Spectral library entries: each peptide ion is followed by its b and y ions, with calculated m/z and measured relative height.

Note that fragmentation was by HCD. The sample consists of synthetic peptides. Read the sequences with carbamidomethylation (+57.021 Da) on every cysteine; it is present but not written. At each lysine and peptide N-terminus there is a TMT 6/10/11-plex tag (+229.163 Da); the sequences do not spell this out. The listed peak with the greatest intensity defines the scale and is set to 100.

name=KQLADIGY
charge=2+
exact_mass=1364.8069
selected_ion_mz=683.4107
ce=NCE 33
MZ	Rel. Int.	Annotation
182.08	2.0	y(1)
239.10	3.0	y(2)
450.31	8.0	b(4)^2+
507.82	100.0	b(5)^2+
564.36	14.0	b(6)^2+
587.43	1.0	b(1)
592.87	10.0	b(7)^2+
1014.63	2.0	b(5)

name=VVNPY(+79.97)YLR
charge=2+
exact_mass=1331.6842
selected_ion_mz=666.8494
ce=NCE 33
MZ	Rel. Int.	Annotation
175.12	85.0	y(1)
288.20	8.0	y(2)
329.24	74.0	b(1)
428.31	55.0	b(2)
451.27	5.0	y(3)
542.35	100.0	b(3)
639.40	2.0	b(4)
694.30	2.0	y(4)
791.35	46.0	y(5)
882.43	17.0	b(5)
905.39	29.0	y(6)
1004.46	41.0	y(7)
1045.50	13.0	b(6)
1158.58	18.0	b(7)

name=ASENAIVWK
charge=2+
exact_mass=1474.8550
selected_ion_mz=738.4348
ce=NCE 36
MZ	Rel. Int.	Annotation
301.21	37.0	b(1)
376.28	70.0	y(1)
388.24	18.0	b(2)
517.28	30.0	b(3)
562.36	100.0	y(2)
631.32	38.0	b(4)
661.42	71.0	y(3)
702.36	89.0	b(5)
774.51	28.0	y(4)
815.45	96.0	b(6)
845.54	16.0	y(5)
914.51	77.0	b(7)
959.59	18.0	y(6)
1088.63	8.0	y(7)
1100.59	17.0	b(8)
1175.66	22.0	y(8)

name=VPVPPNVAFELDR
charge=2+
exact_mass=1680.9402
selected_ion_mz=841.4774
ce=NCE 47
MZ	Rel. Int.	Annotation
175.12	83.0	y(1)
290.15	7.0	y(2)
329.24	100.0	b(1)
403.23	20.0	y(3)
426.29	24.0	b(2)
525.36	39.0	b(3)
532.27	7.0	y(4)
579.30	2.0	y(10)^2+
679.34	12.0	y(5)
750.38	17.0	y(6)
833.51	6.0	b(6)
849.45	10.0	y(7)
963.49	9.0	y(8)
1060.54	14.0	y(9)
1157.59	17.0	y(10)
1256.66	2.0	y(11)
1353.72	12.0	y(12)

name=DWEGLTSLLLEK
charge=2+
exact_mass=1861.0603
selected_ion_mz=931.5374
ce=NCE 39
MZ	Rel. Int.	Annotation
345.20	100.0	b(1)
376.28	95.0	y(1)
505.32	47.0	y(2)
531.28	34.0	b(2)
618.40	52.0	y(3)
660.32	66.0	b(3)
717.34	43.0	b(4)
731.49	33.0	y(4)
830.42	45.0	b(5)
844.57	15.0	y(5)
1018.50	36.0	b(7)
1032.65	29.0	y(7)
1131.59	27.0	b(8)
1145.73	9.0	y(8)
1202.76	21.0	y(9)
1244.67	34.0	b(9)
1357.76	12.0	b(10)
1486.80	9.0	b(11)
1517.88	8.0	y(11)

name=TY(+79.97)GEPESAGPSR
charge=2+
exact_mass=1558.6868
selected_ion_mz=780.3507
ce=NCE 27
MZ	Rel. Int.	Annotation
175.12	23.0	y(1)
331.22	12.0	b(1)
359.20	16.0	y(3)
416.23	35.0	y(4)
487.26	15.0	y(5)
574.29	71.0	y(6)
760.31	100.0	b(4)
800.39	96.0	y(8)
986.41	46.0	b(6)
1144.48	16.0	b(8)
1201.50	15.0	b(9)
1229.48	9.0	y(11)

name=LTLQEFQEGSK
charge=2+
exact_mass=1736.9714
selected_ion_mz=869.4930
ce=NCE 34
MZ	Rel. Int.	Annotation
343.25	100.0	b(1)
376.28	42.0	y(1)
444.30	73.0	b(2)
463.31	20.0	y(2)
520.33	80.0	y(3)
557.39	44.0	b(3)
649.37	32.0	y(4)
685.44	37.0	b(4)
777.43	24.0	y(5)
814.49	44.0	b(5)
924.50	34.0	y(6)
961.56	17.0	b(6)
1053.54	22.0	y(7)
1089.61	12.0	b(7)
1181.60	19.0	y(8)
1218.66	17.0	b(8)
1275.68	4.0	b(9)
1294.68	13.0	y(9)
1362.71	4.0	b(10)
1395.73	21.0	y(10)

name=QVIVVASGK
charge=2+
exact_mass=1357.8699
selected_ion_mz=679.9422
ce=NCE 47
MZ	Rel. Int.	Annotation
358.23	100.0	b(1)
376.28	9.0	y(1)
433.30	11.0	y(2)
457.30	64.0	b(2)
520.33	15.0	y(3)
570.38	42.0	b(3)
591.37	16.0	y(4)
669.45	21.0	b(4)
690.43	9.0	y(5)
768.52	5.0	b(5)
789.50	5.0	y(6)
839.56	1.0	b(6)
902.59	3.0	y(7)
1001.66	1.0	y(8)

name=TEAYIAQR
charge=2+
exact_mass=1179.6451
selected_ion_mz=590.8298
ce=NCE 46
MZ	Rel. Int.	Annotation
175.12	50.0	y(1)
303.18	5.0	y(2)
331.22	12.0	b(1)
374.21	9.0	y(3)
460.26	50.0	b(2)
487.30	9.0	y(4)
531.30	100.0	b(3)
650.36	8.0	y(5)
694.36	87.0	b(4)
721.40	19.0	y(6)
807.45	17.0	b(5)
850.44	6.0	y(7)
878.48	3.0	b(6)

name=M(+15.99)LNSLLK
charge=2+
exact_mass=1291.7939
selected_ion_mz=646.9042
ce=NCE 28
MZ	Rel. Int.	Annotation
376.28	100.0	y(1)
377.21	66.7	b(1)
489.36	33.3	y(2)
689.48	33.3	y(4)
803.52	33.3	y(5)
916.60	33.3	y(6)

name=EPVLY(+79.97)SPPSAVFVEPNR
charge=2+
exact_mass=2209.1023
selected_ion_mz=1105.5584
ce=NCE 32
MZ	Rel. Int.	Annotation
175.12	7.0	y(1)
289.16	1.0	y(2)
359.21	100.0	b(1)
386.21	39.0	y(3)
456.27	7.0	b(2)
515.26	13.0	y(4)
555.33	32.0	b(3)
606.82	5.0	y(11)^2+
614.33	6.0	y(5)
668.42	18.0	b(4)
761.39	14.0	y(6)
860.46	5.0	y(7)
911.45	15.0	b(5)
926.46	9.0	y(16)^2+
931.50	4.0	y(8)
998.48	19.0	b(6)
1115.58	8.0	y(10)
1212.64	35.0	y(11)
1299.67	17.0	y(12)
1350.65	2.0	b(10)
1449.72	5.0	b(11)
1542.70	9.0	y(13)
1596.79	2.0	b(12)
1655.78	11.0	y(14)
1695.86	2.0	b(13)
1824.90	3.0	b(14)
1851.90	22.0	y(16)

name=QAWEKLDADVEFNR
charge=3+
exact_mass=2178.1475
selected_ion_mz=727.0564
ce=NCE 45
MZ	Rel. Int.	Annotation
120.08	57.0	imm(F)
175.12	73.0	y(1)
289.16	13.0	y(2)
358.23	90.0	b(1)
429.27	59.0	b(2)
436.23	46.0	y(3)
551.33	16.0	b(5)^2+
565.27	12.0	y(4)
607.87	4.0	b(6)^2+
615.35	27.0	b(3)
664.34	100.0	y(5)
700.90	4.0	b(8)^2+
718.39	3.0	y(10)^2+
744.39	33.0	b(4)
758.41	45.0	b(9)^2+
779.37	8.0	y(6)
807.95	3.0	b(10)^2+
850.41	55.0	y(7)
872.47	5.0	b(11)^2+
875.95	1.0	y(12)^2+
911.47	2.0	y(13)^2+
965.43	11.0	y(8)
1078.52	9.0	y(9)
1435.77	1.0	y(10)